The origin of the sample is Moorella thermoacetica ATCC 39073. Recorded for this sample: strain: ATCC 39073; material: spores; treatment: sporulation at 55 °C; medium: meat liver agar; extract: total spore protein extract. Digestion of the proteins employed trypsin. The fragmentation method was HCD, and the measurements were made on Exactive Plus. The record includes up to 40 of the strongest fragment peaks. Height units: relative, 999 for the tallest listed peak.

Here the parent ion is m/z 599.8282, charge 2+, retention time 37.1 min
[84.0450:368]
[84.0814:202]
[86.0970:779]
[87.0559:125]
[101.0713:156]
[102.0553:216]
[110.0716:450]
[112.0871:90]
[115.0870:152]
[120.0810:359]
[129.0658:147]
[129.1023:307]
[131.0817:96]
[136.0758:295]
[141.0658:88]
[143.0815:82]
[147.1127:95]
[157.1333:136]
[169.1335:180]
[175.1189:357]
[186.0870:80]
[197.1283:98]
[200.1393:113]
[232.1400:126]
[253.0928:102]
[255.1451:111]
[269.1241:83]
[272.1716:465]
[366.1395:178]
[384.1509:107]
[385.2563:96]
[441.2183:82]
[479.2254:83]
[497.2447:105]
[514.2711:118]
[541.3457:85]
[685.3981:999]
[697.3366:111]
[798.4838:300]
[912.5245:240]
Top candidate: GAGTNLSGGVIPR (confident)
Formula: C50H87N17O17; Error: -3.9 ppm; Intensity explained: 50%; Bonds covered: 9 of 12; Measured neutral mass: 1197.642 Da; Order not fixed by the main ion series: G1-A2, S7-G8, G9-V10
Interpreted peaks: 86.0970 = Imm-L/I, 87.0559 = Imm-N, 101.0713 = a2, 112.0871 = Imm-R-17, 129.0658 = b2, 175.1189 = y1, 186.0870 = b3, 255.1451 = y2-17, 269.1241 = b4-18, 272.1716 = y2, 384.1509 = b5-17, 385.2563 = y3, 541.3457 = y5, 685.3981 = y7, 798.4838 = y8, 912.5245 = y9